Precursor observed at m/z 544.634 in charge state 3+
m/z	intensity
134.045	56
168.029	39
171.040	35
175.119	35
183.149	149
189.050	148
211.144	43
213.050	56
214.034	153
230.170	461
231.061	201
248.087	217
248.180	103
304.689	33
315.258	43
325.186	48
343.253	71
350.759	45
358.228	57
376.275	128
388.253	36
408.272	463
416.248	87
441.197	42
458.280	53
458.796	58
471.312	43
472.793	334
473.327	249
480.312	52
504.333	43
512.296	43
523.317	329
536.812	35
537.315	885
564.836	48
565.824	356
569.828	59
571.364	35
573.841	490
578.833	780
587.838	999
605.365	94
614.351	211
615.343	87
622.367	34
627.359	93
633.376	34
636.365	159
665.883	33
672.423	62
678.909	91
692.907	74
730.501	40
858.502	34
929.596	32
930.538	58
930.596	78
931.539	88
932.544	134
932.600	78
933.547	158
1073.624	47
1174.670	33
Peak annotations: y1 = 134.045 | int. PI-CO = 183.149 | int. PI = 211.144 | intact tag = 230.170 | y2-NH3 = 231.061 | y2 = 248.087 | a1 = 315.258 | int. PIN = 325.186 | b1 = 343.253 | b2 2+ = 350.759 | b3 2+ = 408.272 | y4-NH3 = 441.197 | b4 2+ = 472.793 | b5 2+ = 537.315 | b6-H2O 2+ = 578.833 | b6 2+ = 587.838 | b7-H2O 2+ = 627.359 | b7 2+ = 636.365 | b8 2+ = 692.907 | b5 = 1073.624 | b6 = 1174.670
Best match: [TMT6plex]-IK[TMT6plex]DEETPIND, probability 0.99
Molecular formula: C65[13C]8H120N14[15N]2O25
Bond coverage: 9 of 9
Precursor neutral mass: 1630.880 Da

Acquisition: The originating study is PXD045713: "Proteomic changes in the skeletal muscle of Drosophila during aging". The biological material was derived from Drosophila melanogaster. Experimental condition: run type: fraction series; strain: w1118; material: thorax (skeletal muscle), male; mixed conditions: age 1 week and 8 weeks; fraction: 5. The peptides come from proteins digested with trypsin. Peptides were fragmented with HCD and the spectra were recorded on Orbitrap Fusion.